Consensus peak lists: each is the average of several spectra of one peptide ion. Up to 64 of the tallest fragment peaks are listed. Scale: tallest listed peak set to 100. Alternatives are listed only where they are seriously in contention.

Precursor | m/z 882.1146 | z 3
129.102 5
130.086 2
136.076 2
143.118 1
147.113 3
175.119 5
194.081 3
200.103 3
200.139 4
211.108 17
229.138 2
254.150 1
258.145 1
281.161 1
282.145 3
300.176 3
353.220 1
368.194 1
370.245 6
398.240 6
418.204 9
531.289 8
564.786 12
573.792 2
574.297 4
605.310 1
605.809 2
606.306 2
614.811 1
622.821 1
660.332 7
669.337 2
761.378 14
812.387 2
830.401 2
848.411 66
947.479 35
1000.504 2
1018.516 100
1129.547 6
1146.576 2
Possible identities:
#1 IDPVGACVGM[Oxidation]RGARVQAVSTELGGER (prob. 90%)
Modified residues: oxidation on M10
Calculated mass: 2643.3221 Da
From protein: Transcription termination/antitermination protein NusA (nusA, P0AFF6)
Protein's organism: Escherichia coli
Fragment assignments: [(175.119, "y1 +R"), (418.204, "y4 +GGE"), (531.289, "y5 +L"), (660.332, "y6 +E"), (761.378, "y7 +T"), (848.411, "y8 +S"), (947.479, "y9 +V"), (1018.516, "y10 +A"), (1146.576, "y11 +Q"), (573.792, "y11++"), (830.401, "y8-H2O"), (1000.504, "y10-H2O"), (1129.547, "y11-NH3"), (564.786, "y11-H2O++"), (614.811, "y12-NH3++"), (211.108, "b2-H2O"), (200.103, "int QA"), (254.150, "int PVG"), (258.145, "int AVS"), (398.240, "int VQAV")]

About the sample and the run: The biological source of the sample is Escherichia coli. Peptides were fragmented with HCD.